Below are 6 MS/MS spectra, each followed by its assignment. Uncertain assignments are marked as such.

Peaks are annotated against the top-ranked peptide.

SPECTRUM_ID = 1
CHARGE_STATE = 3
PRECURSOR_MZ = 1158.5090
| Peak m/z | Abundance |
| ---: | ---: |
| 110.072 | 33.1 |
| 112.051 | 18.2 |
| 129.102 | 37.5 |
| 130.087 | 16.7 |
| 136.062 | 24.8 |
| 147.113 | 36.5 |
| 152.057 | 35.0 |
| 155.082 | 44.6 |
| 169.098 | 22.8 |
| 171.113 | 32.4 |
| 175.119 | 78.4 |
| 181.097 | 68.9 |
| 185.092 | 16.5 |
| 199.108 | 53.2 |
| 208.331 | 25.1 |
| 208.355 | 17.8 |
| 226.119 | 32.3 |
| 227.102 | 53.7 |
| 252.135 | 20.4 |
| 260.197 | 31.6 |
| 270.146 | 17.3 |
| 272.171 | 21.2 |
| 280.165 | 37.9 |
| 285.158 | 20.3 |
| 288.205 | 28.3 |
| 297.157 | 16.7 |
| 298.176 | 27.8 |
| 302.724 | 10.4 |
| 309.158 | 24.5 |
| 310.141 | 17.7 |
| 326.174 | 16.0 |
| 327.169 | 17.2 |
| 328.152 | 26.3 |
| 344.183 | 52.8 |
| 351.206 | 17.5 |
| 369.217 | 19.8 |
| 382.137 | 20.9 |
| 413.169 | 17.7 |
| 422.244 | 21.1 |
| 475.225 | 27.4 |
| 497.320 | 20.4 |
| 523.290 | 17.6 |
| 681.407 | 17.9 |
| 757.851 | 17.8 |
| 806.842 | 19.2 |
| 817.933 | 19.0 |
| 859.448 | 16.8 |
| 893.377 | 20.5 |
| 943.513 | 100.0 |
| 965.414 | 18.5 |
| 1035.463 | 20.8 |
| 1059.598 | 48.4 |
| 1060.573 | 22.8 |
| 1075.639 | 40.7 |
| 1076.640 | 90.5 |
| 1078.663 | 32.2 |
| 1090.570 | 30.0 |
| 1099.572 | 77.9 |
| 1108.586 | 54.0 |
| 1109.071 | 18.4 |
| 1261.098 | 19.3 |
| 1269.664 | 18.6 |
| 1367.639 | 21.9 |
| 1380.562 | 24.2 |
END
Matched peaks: 110.072 (Imm-H); 129.102 (y1-H2O); 130.087 (y1-NH3); 147.113 (y1); 260.197 (y2); 382.137 (b3); 893.377 (b8); 943.513 (y9); 1269.664 (y12); 1380.562 (b13)
Ranked matches:
- EDHPVEDAAASEEPETSGTAT[Phospho]PTQPEADATVLK	very weak
- EDHPVEDAAASEEPETS[Phospho]GTATPTQPEADATVLK	very weak
- EDHPVEDAAASEEPETSGT[Phospho]ATPTQPEADATVLK	very weak
- EDHPVEDAAASEEPET[Phospho]SGTATPTQPEADATVLK	very weak

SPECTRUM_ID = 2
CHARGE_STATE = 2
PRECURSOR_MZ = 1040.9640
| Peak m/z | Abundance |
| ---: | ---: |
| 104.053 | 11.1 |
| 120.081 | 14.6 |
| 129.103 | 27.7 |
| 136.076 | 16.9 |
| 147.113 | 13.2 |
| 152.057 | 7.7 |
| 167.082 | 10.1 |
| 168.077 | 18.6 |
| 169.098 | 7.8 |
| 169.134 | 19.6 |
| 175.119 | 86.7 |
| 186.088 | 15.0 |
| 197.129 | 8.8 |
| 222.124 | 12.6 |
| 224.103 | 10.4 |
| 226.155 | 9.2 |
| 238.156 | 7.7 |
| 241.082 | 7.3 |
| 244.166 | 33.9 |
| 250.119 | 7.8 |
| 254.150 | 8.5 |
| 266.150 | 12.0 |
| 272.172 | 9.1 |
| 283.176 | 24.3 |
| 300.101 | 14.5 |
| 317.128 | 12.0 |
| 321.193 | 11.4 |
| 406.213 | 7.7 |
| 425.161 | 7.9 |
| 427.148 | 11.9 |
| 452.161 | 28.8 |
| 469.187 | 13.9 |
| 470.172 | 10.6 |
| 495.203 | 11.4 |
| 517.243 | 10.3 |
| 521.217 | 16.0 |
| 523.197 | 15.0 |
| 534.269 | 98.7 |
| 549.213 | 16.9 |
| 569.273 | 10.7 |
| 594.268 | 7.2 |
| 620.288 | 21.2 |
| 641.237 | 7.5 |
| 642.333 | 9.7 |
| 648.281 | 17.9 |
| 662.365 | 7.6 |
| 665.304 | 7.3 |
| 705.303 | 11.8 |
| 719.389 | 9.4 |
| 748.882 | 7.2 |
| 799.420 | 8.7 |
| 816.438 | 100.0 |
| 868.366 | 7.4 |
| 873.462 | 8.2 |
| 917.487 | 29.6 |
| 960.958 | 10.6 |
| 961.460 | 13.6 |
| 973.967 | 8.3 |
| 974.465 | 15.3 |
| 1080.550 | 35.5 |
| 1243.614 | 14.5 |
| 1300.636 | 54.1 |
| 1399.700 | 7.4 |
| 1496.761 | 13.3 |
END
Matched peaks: 104.053 (Imm-M); 120.081 (Imm-F); 136.076 (Imm-Y); 168.077 (b2-H2O); 169.134 (int(PV-CO)); 175.119 (y1); 186.088 (b2); 197.129 (int(PV)); 226.155 (int(KP)); 254.150 (int(PVG)); 283.176 (int(PGK)); 300.101 (b3-NH3); 317.128 (b3); 517.243 (y4-NH3); 534.269 (y4); 662.365 (y5); 719.389 (y6); 748.882 (y13(2+)); 816.438 (y7); 917.487 (y8); 1080.550 (y9); 1243.614 (y10); 1300.636 (y11); 1399.700 (y12); 1496.761 (y13)
Ranked matches:
- QGMTS[Phospho]PVGYYTPGKPFDR	moderate
- QGMT[Phospho]SPVGYYTPGKPFDR	very weak
Species: Neurospora crassa

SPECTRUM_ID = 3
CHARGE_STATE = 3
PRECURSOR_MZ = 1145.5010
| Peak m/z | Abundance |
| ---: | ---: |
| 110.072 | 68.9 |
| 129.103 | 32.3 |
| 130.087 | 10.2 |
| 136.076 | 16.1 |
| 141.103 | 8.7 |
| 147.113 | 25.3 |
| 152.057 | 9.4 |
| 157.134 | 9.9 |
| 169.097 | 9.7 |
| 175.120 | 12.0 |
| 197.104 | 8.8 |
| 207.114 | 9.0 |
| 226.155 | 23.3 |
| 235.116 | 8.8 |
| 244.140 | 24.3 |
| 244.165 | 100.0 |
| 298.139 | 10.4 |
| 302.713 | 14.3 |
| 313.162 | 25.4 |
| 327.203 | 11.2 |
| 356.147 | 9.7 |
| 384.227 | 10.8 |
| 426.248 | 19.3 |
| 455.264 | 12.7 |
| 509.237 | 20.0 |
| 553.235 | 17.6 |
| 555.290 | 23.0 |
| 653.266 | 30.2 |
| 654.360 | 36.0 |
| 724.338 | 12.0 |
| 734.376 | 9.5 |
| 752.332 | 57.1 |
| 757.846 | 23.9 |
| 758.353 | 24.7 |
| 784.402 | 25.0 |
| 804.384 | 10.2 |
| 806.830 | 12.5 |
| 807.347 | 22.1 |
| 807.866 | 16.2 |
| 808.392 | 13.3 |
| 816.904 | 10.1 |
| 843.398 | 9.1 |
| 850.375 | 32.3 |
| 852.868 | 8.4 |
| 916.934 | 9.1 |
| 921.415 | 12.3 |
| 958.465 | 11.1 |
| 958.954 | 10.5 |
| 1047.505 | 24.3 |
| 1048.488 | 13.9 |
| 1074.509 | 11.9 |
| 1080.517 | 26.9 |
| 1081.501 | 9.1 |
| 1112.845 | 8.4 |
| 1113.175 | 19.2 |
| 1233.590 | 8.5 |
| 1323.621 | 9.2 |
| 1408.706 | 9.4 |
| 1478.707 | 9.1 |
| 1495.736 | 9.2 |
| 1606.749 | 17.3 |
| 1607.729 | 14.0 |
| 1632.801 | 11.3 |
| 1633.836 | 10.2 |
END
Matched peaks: 110.072 (Imm-H); 129.103 (y1-H2O); 130.087 (y1-NH3); 141.103 (int(PA-CO)); 147.113 (y1); 169.097 (int(PA)); 226.155 (y2-H2O); 244.140 (b2); 244.165 (y2); 298.139 (int(PAE)); 313.162 (b3-H3PO4); 327.203 (y3-H3PO4); 356.147 (int(PEE)); 384.227 (y4-H3PO4); 426.248 (b4-H3PO4); 455.264 (y5-H3PO4); 553.235 (y5); 555.290 (b5-H3PO4); 653.266 (b5); 654.360 (b6-H3PO4); 724.338 (a6); 752.332 (b6); 816.904 (b16-H3PO4(2+)); 850.375 (y8); 852.868 (y18(2+)); 921.415 (y9); 958.465 (b19-H3PO4(2+)); 1080.517 (b10-H3PO4); 1112.845 (p-H3PO4(3+)); 1113.175 (p-H3PO4(3+) M+1); 1323.621 (y15-H3PO4); 1408.706 (b14-H3PO4); 1495.736 (b15-H3PO4); 1606.749 (y18-H3PO4); 1632.801 (b16-H3PO4)
Ranked matches:
- RSS[Phospho]LEVPEEAGSAISHPADGNSNGAAPAEAGT[Phospho]PK	moderate
- RS[Phospho]SLEVPEEAGSAISHPADGNSNGAAPAEAGT[Phospho]PK	very weak
Species: Neurospora crassa

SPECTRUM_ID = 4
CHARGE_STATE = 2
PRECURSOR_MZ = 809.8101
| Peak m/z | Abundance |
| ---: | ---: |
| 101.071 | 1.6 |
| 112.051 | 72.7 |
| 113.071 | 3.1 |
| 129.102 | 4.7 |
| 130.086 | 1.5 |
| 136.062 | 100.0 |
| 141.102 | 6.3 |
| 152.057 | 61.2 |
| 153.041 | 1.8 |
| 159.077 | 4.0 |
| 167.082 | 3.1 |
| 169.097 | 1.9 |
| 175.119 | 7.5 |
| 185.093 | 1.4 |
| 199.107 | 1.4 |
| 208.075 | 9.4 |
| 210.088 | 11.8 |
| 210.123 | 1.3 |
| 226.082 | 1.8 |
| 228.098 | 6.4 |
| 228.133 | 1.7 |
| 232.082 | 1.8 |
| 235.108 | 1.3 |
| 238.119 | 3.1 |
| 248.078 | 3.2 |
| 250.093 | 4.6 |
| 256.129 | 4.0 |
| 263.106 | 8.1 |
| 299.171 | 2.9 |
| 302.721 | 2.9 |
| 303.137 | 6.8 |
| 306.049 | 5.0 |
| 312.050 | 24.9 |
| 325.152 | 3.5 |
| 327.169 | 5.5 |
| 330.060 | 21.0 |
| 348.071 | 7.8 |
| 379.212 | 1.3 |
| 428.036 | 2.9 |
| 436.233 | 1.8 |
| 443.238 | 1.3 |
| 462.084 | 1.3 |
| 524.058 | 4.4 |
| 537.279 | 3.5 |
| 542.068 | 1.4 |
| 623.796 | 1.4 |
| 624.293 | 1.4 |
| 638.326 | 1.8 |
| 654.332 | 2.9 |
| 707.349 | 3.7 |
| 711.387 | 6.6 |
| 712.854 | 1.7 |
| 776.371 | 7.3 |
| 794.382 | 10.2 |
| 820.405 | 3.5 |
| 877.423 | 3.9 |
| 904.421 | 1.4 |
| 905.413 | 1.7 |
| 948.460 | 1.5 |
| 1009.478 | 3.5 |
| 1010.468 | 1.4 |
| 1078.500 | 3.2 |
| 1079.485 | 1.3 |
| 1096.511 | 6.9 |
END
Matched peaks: 101.071 (Imm-Q); 159.077 (b2); 175.119 (y1); 228.098 (b3-H3PO4); 327.169 (b4-H3PO4); 379.212 (y3); 436.233 (y4); 537.279 (y5); 638.326 (y6); 707.349 (y7-H3PO4); 794.382 (y8-H3PO4); 1009.478 (y10-H3PO4); 1096.511 (y11-H3PO4)
Ranked matches:
- ASS[Phospho]VSSQSS[Phospho]TTGGFR	weak
- ASS[Phospho]VSSQS[Phospho]STTGGFR	very weak

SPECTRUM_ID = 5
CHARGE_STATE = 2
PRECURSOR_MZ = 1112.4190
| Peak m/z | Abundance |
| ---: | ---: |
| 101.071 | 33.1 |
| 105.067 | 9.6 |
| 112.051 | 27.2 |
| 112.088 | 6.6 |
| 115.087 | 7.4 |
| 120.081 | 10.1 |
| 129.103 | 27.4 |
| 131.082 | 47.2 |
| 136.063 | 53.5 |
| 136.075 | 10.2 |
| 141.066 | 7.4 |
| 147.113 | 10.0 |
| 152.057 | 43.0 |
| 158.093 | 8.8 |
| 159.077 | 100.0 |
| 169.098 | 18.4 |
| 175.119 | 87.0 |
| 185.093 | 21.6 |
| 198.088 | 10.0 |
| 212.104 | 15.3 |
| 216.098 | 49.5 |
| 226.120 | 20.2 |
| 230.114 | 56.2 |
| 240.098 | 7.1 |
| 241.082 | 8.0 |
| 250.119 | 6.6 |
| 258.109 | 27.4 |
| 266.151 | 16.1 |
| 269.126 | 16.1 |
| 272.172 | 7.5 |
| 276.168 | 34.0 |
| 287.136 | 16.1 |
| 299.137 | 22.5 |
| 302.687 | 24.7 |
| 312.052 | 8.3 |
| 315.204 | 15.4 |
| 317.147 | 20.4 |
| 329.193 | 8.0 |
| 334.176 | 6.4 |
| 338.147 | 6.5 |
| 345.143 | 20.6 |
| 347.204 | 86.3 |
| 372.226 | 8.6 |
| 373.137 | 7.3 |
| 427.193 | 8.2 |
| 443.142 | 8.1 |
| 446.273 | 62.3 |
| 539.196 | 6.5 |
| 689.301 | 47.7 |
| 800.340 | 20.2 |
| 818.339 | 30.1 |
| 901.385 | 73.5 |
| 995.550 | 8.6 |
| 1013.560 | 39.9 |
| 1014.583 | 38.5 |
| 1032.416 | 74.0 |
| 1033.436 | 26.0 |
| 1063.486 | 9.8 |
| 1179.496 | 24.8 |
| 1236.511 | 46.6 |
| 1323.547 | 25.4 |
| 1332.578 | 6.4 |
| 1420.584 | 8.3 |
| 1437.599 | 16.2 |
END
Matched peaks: 101.071 (Imm-Q); 112.088 (Imm-R-NH3); 120.081 (Imm-F); 131.082 (a2); 136.075 (Imm-Y); 141.066 (b2-H2O); 158.093 (y1-NH3); 159.077 (b2); 175.119 (y1); 198.088 (int(SQ-H2O)); 212.104 (b3-H2O); 216.098 (int(SQ)); 230.114 (b3); 240.098 (int(QE-H2O)); 258.109 (int(QE)); 269.126 (int(ASQ-H2O)); 276.168 (y2); 287.136 (int(ASQ)); 299.137 (b4-H2O); 317.147 (b4); 329.193 (y3-H2O); 345.143 (int(SQE)); 347.204 (y3); 373.137 (int(QED)); 427.193 (b5-H2O); 446.273 (y4); 689.301 (y5); 800.340 (y6-H2O); 818.339 (y6); 901.385 (y7-H3PO4); 1032.416 (y8-H3PO4); 1179.496 (y9-H3PO4); 1236.511 (y10-H3PO4); 1323.547 (y11-H3PO4); 1437.599 (y12-H3PO4)
Ranked matches:
- SAASQEDNSGFMT[Phospho]EY[Phospho]VATR	very strong
Mods: phosphorylation on T13 and phosphorylation on Y15; Species: Neurospora crassa

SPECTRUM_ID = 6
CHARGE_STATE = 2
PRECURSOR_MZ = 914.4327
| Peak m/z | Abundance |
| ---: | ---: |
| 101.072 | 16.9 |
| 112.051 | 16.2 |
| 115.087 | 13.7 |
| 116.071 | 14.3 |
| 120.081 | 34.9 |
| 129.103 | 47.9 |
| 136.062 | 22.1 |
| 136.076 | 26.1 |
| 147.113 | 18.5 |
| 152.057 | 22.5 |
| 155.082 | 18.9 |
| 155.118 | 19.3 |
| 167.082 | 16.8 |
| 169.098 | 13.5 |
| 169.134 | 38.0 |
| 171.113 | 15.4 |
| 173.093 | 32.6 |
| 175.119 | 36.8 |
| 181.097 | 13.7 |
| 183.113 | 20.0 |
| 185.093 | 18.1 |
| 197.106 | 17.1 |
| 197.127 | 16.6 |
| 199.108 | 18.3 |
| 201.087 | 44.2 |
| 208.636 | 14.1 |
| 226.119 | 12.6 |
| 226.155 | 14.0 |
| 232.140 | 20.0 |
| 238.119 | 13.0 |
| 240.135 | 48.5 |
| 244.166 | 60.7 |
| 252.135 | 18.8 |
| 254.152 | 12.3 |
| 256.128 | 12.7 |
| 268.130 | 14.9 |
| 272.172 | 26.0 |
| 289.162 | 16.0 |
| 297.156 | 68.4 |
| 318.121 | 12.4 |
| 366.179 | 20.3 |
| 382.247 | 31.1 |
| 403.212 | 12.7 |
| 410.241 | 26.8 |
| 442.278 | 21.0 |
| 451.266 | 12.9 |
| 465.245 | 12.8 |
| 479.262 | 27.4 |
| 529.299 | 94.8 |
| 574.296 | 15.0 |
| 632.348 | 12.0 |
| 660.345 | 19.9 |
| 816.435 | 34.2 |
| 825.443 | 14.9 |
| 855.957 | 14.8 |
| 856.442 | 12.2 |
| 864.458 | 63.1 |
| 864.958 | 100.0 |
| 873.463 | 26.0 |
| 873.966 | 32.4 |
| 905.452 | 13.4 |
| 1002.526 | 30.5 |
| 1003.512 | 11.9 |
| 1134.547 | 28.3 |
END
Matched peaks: 129.103 (y1-H2O); 147.113 (y1); 183.113 (b2-H3PO4); 226.155 (y2-H2O); 240.135 (b3-H3PO4); 244.166 (y2); 297.156 (b4-H3PO4); 410.241 (b5-H3PO4); 529.299 (y5); 660.345 (y6); 1134.547 (y11)
Ranked matches:
- S[Phospho]IGGLSVSTNTAMPSTPK	very strong
Mods: phosphorylation on S1; Species: Neurospora crassa

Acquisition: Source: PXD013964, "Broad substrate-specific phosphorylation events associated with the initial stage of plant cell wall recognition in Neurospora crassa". This sample is of Neurospora crassa origin. Protease for the digest: trypsin. The instrument was Q Exactive.